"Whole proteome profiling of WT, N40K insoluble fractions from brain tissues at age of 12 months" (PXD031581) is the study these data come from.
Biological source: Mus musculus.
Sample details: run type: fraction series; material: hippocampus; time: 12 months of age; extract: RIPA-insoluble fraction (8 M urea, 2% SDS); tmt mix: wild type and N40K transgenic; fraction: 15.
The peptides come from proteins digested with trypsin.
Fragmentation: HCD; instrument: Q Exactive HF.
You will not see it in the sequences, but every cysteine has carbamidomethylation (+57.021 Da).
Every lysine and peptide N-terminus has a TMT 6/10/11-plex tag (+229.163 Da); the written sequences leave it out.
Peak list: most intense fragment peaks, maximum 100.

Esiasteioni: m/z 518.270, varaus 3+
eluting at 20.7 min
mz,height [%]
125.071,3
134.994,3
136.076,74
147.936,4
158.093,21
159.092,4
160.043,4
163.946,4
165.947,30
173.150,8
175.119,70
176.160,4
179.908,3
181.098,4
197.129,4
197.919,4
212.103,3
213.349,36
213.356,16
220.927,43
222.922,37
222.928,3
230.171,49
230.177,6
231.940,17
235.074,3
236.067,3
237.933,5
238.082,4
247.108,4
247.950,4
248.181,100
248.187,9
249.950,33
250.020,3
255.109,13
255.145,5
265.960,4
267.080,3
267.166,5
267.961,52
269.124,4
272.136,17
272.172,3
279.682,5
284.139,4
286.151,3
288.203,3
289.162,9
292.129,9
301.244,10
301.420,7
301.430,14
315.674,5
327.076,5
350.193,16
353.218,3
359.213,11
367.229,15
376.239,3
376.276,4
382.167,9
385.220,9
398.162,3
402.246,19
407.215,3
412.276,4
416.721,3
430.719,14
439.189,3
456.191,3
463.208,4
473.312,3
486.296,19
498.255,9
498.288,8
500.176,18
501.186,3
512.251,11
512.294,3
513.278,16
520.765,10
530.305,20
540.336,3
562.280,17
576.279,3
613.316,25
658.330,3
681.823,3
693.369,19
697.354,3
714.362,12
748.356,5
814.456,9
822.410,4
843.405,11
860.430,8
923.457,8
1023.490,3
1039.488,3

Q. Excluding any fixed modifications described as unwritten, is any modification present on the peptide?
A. None.

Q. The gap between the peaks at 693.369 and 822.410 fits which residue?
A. The residue matching the gap of 129.041 is glutamate (E), residue mass 129.043.

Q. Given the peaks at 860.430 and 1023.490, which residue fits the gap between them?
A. Peak-to-peak difference 163.060; matches tyrosine (Y), residue mass 163.063.

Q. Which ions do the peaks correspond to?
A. 136.076 (immonium Y), 175.119 (y1), 230.171 (whole tag), 613.316 (b3-NH3), 158.093 (y1-NH3), 530.305 (y4), 402.246 (y3), 693.369 (y5), 272.136 (y2-NH3), 513.278 (y4-NH3), 430.719 (b5²⁺), 714.362 (b4-NH3), 359.213 (b1), 512.251 (b6²⁺), 843.405 (b5-NH3), 289.162 (y2), 385.220 (y3-NH3), 498.288 (b2-NH3), 860.430 (b5), 923.457 (y7), 315.674 (b3²⁺), 822.410 (y6), 576.279 (b7²⁺), 1023.490 (b6), 512.294 (y4-H2O)

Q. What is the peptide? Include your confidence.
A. ERDTEYQLNR
Estimated confidence: 99%
Alternatives: nothing close

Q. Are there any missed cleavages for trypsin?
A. missed=1; after R2.

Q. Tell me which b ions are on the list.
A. b1, b3, b5, b6 and b7.

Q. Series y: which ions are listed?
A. y1, y2, y3, y4, y5, y6 and y7.